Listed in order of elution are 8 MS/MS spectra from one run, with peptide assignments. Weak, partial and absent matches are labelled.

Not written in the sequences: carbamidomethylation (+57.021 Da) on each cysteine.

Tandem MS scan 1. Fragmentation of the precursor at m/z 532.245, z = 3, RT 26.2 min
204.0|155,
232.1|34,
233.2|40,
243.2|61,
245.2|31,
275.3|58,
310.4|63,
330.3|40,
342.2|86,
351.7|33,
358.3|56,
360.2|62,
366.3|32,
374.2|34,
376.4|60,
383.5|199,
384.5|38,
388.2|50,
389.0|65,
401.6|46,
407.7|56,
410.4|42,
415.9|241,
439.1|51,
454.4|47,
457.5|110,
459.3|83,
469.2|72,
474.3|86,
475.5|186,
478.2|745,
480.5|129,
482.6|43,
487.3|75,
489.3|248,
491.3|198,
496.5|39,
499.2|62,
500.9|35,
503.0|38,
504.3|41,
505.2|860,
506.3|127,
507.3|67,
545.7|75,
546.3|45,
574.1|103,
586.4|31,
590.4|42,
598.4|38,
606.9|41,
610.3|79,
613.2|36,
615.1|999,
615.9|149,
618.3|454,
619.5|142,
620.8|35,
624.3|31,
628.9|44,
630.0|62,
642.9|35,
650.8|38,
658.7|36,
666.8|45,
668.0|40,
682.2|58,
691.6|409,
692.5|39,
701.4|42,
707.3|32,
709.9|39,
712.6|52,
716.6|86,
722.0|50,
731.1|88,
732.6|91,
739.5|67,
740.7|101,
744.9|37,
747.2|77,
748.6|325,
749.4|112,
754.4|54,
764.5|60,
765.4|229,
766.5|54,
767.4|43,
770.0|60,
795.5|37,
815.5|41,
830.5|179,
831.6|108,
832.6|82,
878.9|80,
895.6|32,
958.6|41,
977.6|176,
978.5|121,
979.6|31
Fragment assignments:
- 342.2: b3
- 376.4: y3
- 383.5: y6++
- 415.9: b7++
- 457.5: b4
- 480.5: b8-H2O++
- 489.3: b8++
- 505.2: y4
- 506.3: y4 M+1
- 618.3: y5
- 619.5: y5 M+1
- 691.6: y11++
- 701.4: b6
- 748.6: y12++
- 765.4: y6
- 766.5: y6 M+1
- 830.5: b7
- 831.6: b7 M+1
- 977.6: b8
- 978.5: b8 M+1
Peptide: VNKDDEEFIES[+27.9949]NK
Probability: 0.90
Alternative assignments: -
Mods: formylation on S11
Organism: Homo sapiens
Residues whose order the peaks leave open: D5-E6, S11-K13

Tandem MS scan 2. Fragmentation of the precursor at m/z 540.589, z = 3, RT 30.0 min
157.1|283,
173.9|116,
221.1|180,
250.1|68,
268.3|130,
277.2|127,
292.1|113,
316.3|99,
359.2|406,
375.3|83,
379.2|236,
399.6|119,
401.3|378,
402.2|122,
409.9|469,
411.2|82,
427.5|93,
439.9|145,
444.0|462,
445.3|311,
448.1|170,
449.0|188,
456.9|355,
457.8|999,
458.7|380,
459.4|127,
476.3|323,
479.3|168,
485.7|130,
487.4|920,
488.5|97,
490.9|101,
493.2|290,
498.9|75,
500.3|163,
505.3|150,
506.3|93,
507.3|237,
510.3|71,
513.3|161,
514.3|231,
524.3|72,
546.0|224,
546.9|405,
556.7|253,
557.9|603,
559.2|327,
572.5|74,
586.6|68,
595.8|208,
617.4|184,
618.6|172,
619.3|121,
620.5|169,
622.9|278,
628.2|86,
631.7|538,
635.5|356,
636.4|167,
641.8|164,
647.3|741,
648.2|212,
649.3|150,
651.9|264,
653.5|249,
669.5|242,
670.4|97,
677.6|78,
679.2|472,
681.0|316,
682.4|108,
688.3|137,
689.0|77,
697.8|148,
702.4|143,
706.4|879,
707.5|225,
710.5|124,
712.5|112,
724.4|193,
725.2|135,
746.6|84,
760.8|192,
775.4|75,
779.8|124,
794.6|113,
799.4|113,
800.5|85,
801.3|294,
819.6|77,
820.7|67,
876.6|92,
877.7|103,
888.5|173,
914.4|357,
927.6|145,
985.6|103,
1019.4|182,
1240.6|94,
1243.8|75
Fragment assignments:
- 157.1: y1-H2O
- 359.2: y3
- 401.3: b8++
- 457.8: b9++
- 487.4: y9++
- 493.2: b10++ or b5-NH3
- 506.3: y4
- 510.3: b5
- 557.9: b11++
- 619.3: a6
- 631.7: b12++
- 635.5: y5
- 636.4: y5 M+1
- 647.3: b6
- 648.2: b6 M+1
- 702.4: y13++
- 706.4: y6
- 707.5: y6 M+1
- 801.3: b8
- 819.6: y7
- 914.4: b9
Peptide: ESS[-18.0106]SHHPGIAEFPSR
Probability: 0.40
Alternative assignments: ESSS[-18.0106]HHPGIAEFPSR (0.30); E[-18.0106]SSSHHPGIAEFPSR (0.05); something else (0.25)
These differ only in where the modification sits.

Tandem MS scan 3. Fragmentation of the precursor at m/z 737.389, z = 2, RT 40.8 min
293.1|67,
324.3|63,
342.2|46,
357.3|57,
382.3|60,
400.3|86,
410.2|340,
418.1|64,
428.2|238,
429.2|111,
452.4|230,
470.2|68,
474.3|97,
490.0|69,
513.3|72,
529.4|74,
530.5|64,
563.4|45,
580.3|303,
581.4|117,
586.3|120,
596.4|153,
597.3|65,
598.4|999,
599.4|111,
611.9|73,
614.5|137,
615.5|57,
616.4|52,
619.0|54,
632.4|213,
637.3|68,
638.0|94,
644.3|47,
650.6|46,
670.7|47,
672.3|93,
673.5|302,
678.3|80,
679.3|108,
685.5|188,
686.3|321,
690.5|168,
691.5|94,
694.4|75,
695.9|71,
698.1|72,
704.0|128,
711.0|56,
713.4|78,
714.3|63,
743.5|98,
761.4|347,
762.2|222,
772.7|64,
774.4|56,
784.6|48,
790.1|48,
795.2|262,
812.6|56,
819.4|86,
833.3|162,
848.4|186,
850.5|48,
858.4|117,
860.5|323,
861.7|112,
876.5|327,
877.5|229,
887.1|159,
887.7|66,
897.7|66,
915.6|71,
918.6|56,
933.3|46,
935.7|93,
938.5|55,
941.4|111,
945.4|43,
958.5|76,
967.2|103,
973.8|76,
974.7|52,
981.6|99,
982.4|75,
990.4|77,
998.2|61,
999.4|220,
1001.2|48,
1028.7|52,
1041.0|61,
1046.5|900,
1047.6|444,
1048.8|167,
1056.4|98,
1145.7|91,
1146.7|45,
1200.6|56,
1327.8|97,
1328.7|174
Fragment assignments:
- 400.3: a4
- 410.2: b4-H2O
- 428.2: b4
- 580.3: y5-H2O
- 581.4: y5-H2O M+1
- 586.3: a5
- 596.4: b5-H2O
- 598.4: y5
- 599.4: y5 M+1
- 713.4: b6
- 761.4: y6
- 762.2: y6 M+1
- 848.4: a7
- 858.4: b7-H2O
- 860.5: y7
- 861.7: y7 M+1
- 876.5: b7
- 877.5: b7 M+1
- 1046.5: y8
- 1047.6: y8 M+1
- 1145.7: y9
- 1146.7: y9 M+1
- 1327.8: b11
Peptide: [+27.9949]-GDKVWVYPPEKK
Probability: 0.75
Alternative assignments: something else (0.25)

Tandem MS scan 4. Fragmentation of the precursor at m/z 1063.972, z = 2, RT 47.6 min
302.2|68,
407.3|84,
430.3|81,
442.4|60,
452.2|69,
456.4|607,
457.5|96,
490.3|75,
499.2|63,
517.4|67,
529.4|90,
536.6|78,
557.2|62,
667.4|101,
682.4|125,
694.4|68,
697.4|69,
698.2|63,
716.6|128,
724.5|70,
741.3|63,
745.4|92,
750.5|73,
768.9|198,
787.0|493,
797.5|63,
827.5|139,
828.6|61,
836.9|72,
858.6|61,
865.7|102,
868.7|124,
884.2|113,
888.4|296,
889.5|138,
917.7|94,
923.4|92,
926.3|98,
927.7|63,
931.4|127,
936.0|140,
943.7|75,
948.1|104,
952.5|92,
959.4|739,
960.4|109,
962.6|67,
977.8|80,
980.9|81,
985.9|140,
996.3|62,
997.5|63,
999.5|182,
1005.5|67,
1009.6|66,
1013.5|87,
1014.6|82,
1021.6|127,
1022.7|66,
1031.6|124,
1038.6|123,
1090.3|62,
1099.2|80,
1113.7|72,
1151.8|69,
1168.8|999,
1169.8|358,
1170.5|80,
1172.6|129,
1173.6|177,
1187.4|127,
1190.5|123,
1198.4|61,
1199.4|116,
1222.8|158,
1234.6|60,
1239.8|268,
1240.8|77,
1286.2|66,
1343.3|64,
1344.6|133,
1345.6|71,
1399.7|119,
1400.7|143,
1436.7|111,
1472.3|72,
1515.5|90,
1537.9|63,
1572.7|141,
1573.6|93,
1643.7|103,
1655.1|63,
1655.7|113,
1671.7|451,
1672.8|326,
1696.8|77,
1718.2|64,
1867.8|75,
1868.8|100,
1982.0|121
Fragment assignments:
- 456.4: y4
- 457.5: y4 M+1
- 536.6: y10++
- 768.9: y14++
- 787.0: b14++
- 888.4: b7
- 889.5: b7 M+1
- 931.4: a8
- 936.0: y17++
- 959.4: b8
- 960.4: b8 M+1
- 1151.8: y11-NH3
- 1168.8: y11
- 1169.8: y11 M+1
- 1198.4: b10-H2O
- 1222.8: y12-NH3
- 1239.8: y12
- 1240.8: y12 M+1
- 1344.6: b11
- 1345.6: b11 M+1
- 1399.7: y13
- 1515.5: b13
- 1572.7: b14
- 1573.6: b14 M+1
- 1643.7: a15
- 1671.7: b15
- 1672.8: b15 M+1
- 1696.8: y15
- 1867.8: b17
- 1868.8: b17 M+1
Peptide: [+27.9949]-EVSSCHCAPCQGNGVPVLK
Probability: 0.90
Alternative assignments: -
Mods: formylation on the N-terminus
Organism: Homo sapiens
Residues whose order the peaks leave open: E1-V2, C10-Q11, G12-N13, P16-V17, L18-K19

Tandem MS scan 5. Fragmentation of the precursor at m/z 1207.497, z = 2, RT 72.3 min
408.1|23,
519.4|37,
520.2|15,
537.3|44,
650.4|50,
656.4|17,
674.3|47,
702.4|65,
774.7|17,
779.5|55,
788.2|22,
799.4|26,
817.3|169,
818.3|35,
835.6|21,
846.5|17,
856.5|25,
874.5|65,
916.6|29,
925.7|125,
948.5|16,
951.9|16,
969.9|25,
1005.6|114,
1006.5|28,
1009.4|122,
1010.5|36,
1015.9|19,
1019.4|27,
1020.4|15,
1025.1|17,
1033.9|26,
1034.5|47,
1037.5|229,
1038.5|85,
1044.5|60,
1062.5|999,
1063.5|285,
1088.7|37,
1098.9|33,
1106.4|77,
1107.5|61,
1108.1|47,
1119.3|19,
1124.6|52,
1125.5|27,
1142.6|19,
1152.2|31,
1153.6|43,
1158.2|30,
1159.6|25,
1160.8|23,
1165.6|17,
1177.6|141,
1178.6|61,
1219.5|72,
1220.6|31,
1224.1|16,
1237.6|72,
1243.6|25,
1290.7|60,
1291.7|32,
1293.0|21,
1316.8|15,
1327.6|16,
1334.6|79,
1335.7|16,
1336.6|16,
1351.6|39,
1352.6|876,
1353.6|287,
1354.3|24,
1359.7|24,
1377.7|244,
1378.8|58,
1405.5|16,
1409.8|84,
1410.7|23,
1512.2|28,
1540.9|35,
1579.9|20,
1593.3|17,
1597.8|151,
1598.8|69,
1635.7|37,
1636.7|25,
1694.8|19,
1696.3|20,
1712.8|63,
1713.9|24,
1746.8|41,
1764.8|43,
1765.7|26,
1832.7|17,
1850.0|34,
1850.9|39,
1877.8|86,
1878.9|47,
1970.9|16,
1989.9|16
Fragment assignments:
- 408.1: y3
- 519.4: y4-H2O
- 650.4: y5
- 674.3: a6
- 702.4: b6
- 779.5: y6
- 817.3: b7
- 818.3: b7 M+1
- 856.5: b8-H2O
- 874.5: b8
- 925.7: y16++
- 1005.6: y8
- 1006.5: y8 M+1
- 1009.4: a9
- 1019.4: b9-H2O
- 1020.4: b9-H2O M+1
- 1037.5: b9
- 1038.5: b9 M+1
- 1044.5: y9-H2O
- 1062.5: y9
- 1063.5: y9 M+1
- 1106.4: b10-H2O
- 1107.5: b10-H2O M+1
- 1124.6: b10
- 1125.5: b10 M+1
- 1158.2: y20++
- 1159.6: y10-H2O
- 1160.8: y10-H2O M+1
- 1177.6: y10
- 1178.6: y10 M+1
- 1219.5: b11-H2O
- 1220.6: b11-H2O M+1
- 1237.6: b11
- 1290.7: y11
- 1291.7: y11 M+1
- 1334.6: b12-H2O
- 1335.7: b12-H2O M+1
- 1352.6: b12
- 1353.6: b12 M+1
- 1359.7: y12-H2O
- 1377.7: y12
- 1378.8: y12 M+1
- 1409.8: b13
- 1410.7: b13 M+1
- 1540.9: y13
- 1597.8: y14
- 1598.8: y14 M+1
- 1635.7: b15
- 1636.7: b15 M+1
- 1694.8: y15-H2O
- 1712.8: y15
- 1713.9: y15 M+1
- 1746.8: b16-H2O
- 1764.8: b16
- 1765.7: b16 M+1
- 1877.8: b17
- 1878.9: b17 M+1
Peptide: [+27.9949]-ATFGCHDGYSLDGPEEIECTK
Probability: 0.85
Alternative assignments: something else (0.15)
Mods: formylation on the N-terminus
Organism: Homo sapiens
Residues whose order the peaks leave open: T2-C5, P14-E15, C19-K21

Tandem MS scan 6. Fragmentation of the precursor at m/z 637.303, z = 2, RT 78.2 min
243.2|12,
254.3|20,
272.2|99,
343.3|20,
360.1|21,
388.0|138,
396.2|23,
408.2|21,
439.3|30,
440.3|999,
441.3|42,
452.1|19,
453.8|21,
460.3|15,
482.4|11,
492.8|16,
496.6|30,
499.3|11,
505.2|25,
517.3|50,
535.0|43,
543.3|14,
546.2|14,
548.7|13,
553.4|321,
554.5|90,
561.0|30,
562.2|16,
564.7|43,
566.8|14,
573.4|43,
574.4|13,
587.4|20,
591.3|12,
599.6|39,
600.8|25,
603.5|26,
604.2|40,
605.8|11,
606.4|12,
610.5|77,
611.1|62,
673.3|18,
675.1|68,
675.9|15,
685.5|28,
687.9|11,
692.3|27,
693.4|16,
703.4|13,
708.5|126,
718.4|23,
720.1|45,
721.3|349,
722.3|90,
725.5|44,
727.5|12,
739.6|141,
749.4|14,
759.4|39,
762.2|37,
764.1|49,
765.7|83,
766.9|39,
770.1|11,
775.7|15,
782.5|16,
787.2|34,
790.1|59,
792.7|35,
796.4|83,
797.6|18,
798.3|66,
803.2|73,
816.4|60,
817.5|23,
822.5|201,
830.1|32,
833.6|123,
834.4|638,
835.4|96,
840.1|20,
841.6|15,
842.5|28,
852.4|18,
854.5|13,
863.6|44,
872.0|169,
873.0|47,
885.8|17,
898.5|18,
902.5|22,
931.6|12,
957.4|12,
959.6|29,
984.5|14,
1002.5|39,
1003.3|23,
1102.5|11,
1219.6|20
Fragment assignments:
- 272.2: y2
- 343.3: y3
- 440.3: y4
- 441.3: y4 M+1
- 517.3: b5-H2O
- 553.4: y5
- 554.5: y5 M+1
- 721.3: b6
- 722.3: b6 M+1
- 739.6: y6
- 796.4: y7
- 816.4: b7-H2O
- 817.5: b7-H2O M+1
- 834.4: b7
- 835.4: b7 M+1
- 1002.5: b9
Peptide: [+27.9949]-CTSTGWIPAPR
Probability: 0.90
Alternative assignments: -
Mods: formylation on the N-terminus
Organism: Homo sapiens
Residues whose order the peaks leave open: C1-T4, P10-R11

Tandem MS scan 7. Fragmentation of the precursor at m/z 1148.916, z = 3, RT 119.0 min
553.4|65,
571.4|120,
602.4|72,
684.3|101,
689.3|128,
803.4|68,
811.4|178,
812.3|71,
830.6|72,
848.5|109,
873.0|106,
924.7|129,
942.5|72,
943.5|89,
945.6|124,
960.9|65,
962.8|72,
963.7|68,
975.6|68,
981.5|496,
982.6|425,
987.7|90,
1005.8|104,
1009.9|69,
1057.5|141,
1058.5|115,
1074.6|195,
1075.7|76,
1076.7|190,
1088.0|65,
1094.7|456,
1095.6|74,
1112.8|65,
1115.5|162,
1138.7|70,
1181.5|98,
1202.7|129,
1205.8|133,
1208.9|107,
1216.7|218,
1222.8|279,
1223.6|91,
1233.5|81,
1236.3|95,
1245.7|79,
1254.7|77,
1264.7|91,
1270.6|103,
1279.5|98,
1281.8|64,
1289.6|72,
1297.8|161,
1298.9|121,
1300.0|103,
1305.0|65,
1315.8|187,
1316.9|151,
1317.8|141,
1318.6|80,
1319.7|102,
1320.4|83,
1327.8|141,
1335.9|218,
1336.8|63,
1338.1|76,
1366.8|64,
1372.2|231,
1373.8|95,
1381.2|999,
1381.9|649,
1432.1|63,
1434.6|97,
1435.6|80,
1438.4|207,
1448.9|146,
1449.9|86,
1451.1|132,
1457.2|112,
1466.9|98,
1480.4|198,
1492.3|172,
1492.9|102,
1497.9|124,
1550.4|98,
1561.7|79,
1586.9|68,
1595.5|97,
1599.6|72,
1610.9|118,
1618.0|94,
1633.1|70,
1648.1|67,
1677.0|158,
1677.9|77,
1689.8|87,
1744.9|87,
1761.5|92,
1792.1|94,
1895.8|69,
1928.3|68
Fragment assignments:
- 571.4: b5-NH3
- 684.3: b6-NH3
- 689.3: y13++
- 1264.7: y12
- 1270.6: b24++
- 1315.8: b12
- 1316.9: b12 M+1
- 1434.6: y14
- 1435.6: y14 M+1
- 1457.2: b27++
- 1492.3: b28++
Peptide: QLQFALPDSLTTWEIQ[-17.0265]GVGISNTGICVADTVK
Probability: 0.15
Alternative assignments: Q[-17.0265]LQFALPDSLTTWEIQGVGISNTGICVADTVK (0.15); QLQ[-17.0265]FALPDSLTTWEIQGVGISNTGICVADTVK (0.10); something else (0.60)
These differ only in where the modification sits.

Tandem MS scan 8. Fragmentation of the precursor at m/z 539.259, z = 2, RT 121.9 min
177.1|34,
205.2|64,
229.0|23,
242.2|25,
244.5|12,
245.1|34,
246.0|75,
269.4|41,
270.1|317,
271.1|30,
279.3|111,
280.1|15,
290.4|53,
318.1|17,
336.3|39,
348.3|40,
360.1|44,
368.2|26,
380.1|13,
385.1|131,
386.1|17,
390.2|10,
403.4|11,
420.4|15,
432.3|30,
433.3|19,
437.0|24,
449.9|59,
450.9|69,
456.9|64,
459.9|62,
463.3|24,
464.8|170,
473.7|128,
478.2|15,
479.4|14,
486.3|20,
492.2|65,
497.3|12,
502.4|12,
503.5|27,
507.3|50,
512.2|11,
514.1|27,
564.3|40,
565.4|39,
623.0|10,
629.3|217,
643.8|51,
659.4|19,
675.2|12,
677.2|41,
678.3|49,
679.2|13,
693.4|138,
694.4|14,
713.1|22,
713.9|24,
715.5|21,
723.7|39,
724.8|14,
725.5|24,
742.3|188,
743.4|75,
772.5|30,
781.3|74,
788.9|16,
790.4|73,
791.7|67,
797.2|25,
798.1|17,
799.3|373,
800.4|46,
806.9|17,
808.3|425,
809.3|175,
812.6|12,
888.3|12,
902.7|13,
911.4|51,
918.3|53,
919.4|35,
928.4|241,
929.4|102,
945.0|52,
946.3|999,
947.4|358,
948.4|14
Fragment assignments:
- 242.2: a2
- 270.1: b2
- 279.3: y2
- 336.3: y3
- 368.2: b3-NH3
- 385.1: b3
- 386.1: b3 M+1
- 514.1: b4
- 564.3: y5
- 629.3: b5
- 693.4: y6
- 694.4: y6 M+1
- 742.3: b6
- 743.4: b6 M+1
- 781.3: b7-H2O
- 790.4: y7-H2O
- 799.3: b7
- 800.4: b7 M+1
- 808.3: y7
- 809.3: y7 M+1
- 928.4: b8-H2O
- 929.4: b8-H2O M+1
- 946.3: b8
- 947.4: b8 M+1
Peptide: [+27.9949]-LQDEDLGFL
Probability: 0.80
Alternative assignments: something else (0.20)

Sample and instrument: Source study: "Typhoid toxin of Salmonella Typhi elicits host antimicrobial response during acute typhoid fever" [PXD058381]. This sample is of Homo sapiens origin. Plasma proteomics of human participants challenged with wild-type toxigenic or toxin-negative Salmonella Typhi, compared with uninfected baseline samples. The study asks which host proteins are released in response to typhoid toxin during bacteraemia. The sample: material: blood plasma, immunodepleted of 14 abundant proteins. The protease used was trypsin. These are CID spectra acquired on LTQ Orbitrap Elite. Fragments were measured at unit resolution, so match them within 0.5 m/z.